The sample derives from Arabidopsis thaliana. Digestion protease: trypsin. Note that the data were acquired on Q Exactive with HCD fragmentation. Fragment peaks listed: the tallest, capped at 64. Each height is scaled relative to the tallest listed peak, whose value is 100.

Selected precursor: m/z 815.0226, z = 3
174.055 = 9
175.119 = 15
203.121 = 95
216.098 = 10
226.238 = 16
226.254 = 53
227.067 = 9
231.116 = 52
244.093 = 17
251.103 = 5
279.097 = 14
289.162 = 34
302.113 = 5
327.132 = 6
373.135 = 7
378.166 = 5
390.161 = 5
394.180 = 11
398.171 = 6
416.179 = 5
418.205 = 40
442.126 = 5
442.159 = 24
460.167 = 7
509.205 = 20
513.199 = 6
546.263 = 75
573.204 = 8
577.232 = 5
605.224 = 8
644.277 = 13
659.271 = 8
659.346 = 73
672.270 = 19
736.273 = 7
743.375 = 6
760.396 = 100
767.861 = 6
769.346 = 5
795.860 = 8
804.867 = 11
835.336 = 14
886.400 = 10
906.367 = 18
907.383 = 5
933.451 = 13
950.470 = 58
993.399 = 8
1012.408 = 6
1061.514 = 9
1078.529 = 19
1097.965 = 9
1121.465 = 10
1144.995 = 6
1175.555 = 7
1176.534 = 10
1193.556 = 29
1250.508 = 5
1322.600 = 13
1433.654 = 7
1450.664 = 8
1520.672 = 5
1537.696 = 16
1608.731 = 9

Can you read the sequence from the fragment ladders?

The 3+ precursor ion, m/z 815.0226, has neutral mass 2442.046 Da.

y series read C-terminus first; origin at water plus a proton (19.018):
y1 175.119: +156.101 = R
y2 289.162: +114.043 = N
y3 418.205: +129.043 = E
y4 546.263: +128.058 = Q
y5 659.346: +113.083 = L/I
y6 760.396: +101.050 = T
y7 950.470: +190.074 = W(+3.99)
y8 1078.529: +128.059 = Q
y9 1193.556: +115.027 = D
y10 1322.600: +129.044 = E
y 1450.664: +128.064 = possibly Q, or A + G (order not shown)
y 1537.696: +87.032 = S
y 1608.731: +71.035 = A
Subtracting the last y ion from MH+: 834.32 = an unread stretch

b ions, from the N-terminus, starting at a proton (1.007):
b2 231.116: +230.109 = possibly E + T, or M + V (order not shown)
b3 394.180: +163.064 = Y
b4 509.205: +115.025 = D
b5 672.270: +163.065 = Y
b6 835.336: +163.066 = Y
b7 906.367: +71.031 = A
b8 993.399: +87.032 = S
b 1121.465: +128.066 = possibly Q, or A + G (order not shown)
b 1250.508: +129.043 = E

These singly charged ions give only part of the sequence: [gap 230.109]YDYYAS[gap 128.066]EDQW[+3.9949]TLQENR. Leu and Ile weigh the same, so both are written L.

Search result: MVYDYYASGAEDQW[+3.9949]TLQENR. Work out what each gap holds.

- MV: calculated 230.109, observed 230.109
- GA: calculated 128.059, observed 128.066
Total: 2442.043 Da calculated, 2442.046 Da from the precursor.

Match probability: 0.90
Identified fragments: y1 at 175.119, y2 at 289.162, y3 at 418.205, y4 at 546.263, y5 at 659.346, y6 at 760.396, y7 at 950.470, y8 at 1078.529, y9 at 1193.556, y10 at 1322.600, y12 at 1450.664, y13 at 1537.696, y13^2 at 769.346, y14 at 1608.731, y14^2 at 804.867, y15^2 at 886.400, b2 at 231.116, b3 at 394.180, b4 at 509.205, b5 at 672.270, b6 at 835.336, b7 at 906.367, b8 at 993.399, b10 at 1121.465, b11 at 1250.508, y6-NH3 at 743.375, y7-NH3 at 933.451, y8-NH3 at 1061.514, y9-H2O at 1175.555, y9-NH3 at 1176.534, y13-NH3 at 1520.672, y14-H2O^2 at 795.860, y18-H2O^2 at 1097.965, a2 at 203.121, a5 at 644.277, int(ASG) at 216.098, int(DQ) at 244.093, int(YD-CO) at 251.103, int(YD) at 279.097, int(YY) at 327.132, int(EDQ) at 373.135, int(VYD) at 378.166, int(YYA) at 398.171, int(YDY) at 442.159, int(DYYA) at 513.199, int(YDYY) at 605.224